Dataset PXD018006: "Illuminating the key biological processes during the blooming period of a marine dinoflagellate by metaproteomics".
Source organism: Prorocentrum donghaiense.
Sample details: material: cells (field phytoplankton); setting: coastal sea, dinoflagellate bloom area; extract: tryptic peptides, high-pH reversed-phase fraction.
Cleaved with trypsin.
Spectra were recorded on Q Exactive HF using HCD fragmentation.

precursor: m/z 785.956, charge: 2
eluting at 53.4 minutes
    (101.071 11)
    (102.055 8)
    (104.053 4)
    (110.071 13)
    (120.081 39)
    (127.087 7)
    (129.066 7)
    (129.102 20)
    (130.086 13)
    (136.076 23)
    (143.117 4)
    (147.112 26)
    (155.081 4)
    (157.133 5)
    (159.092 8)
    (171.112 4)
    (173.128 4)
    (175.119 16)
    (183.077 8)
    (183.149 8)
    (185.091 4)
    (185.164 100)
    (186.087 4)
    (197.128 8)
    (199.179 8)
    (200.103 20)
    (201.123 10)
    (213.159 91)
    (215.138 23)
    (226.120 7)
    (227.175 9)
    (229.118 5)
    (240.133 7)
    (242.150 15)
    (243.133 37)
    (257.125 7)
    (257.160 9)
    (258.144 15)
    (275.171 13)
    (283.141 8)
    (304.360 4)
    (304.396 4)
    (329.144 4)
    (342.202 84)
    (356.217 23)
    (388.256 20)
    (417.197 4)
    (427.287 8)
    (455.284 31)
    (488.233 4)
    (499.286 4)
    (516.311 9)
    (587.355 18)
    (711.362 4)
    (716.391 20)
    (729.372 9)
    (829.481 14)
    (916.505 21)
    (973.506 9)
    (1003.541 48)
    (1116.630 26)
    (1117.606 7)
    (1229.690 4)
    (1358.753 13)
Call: VIELLSSLEAQIQK, 99%
Elemental formula: C70H123N17O23
Matched intensity: 76%
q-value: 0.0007
Protein: Uncharacterized protein (PCOR1329_LOCUS79457, A0ABN9XT76)
Residues: 1823-1836
Residues whose order the peaks leave open: V1-I2
Peak assignments:
| m/z | ion |
|---|---|
| 147.112 | y1 |
| 275.171 | y2 |
| 388.256 | y3 |
| 516.311 | y4 |
| 587.355 | y5 |
| 716.391 | y6 |
| 829.481 | y7 |
| 916.505 | y8 |
| 1003.541 | y9 |
| 1116.630 | y10 |
| 1229.690 | y11 |
| 1358.753 | y12 |
| 213.159 | b2 |
| 342.202 | b3 |
| 455.284 | b4 |
| 129.102 | y1-H2O |
| 130.086 | y1-NH3 |
| 257.160 | y2-H2O |
| 258.144 | y2-NH3 |
| 499.286 | y4-NH3 |
| 185.164 | a2 |
| 427.287 | a4 |
| 173.128 | int. LS-CO |
| 199.179 | int. LL-CO |
| 200.103 | int. AQ |
| 201.123 | int. LS |
| 215.138 | int. IE-CO |
| 227.175 | int. LL |
| 242.150 | int. QI |
| 243.133 | int. IE |
| 329.144 | int. EAQ |
| 356.217 | int. IEL |
| 417.197 | int. SSLE |
| 101.071 | Imm-Q |
| 102.055 | Imm-E |